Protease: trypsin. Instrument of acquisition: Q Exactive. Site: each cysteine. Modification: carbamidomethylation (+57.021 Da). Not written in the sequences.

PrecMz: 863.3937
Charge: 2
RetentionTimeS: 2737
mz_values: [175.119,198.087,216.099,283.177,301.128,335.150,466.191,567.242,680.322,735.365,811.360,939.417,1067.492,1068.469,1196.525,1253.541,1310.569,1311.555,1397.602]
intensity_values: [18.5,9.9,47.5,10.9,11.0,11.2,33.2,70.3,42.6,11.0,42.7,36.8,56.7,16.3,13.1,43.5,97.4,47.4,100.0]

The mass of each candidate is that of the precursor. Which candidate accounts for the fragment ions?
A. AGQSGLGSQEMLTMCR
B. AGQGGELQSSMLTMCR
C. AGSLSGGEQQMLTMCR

Which one? C, AGSLSGGEQQMLTMCR.

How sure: 0.99
Labelled peaks: 175.119 (y1), 198.087 (b3-H2O), 216.099 (b3), 335.150 (y2), 466.191 (y3), 567.242 (y4), 680.322 (y5), 811.360 (y6), 939.417 (y7), 1067.492 (y8), 1196.525 (y9), 1253.541 (y10), 1310.569 (y11), 1397.602 (y12)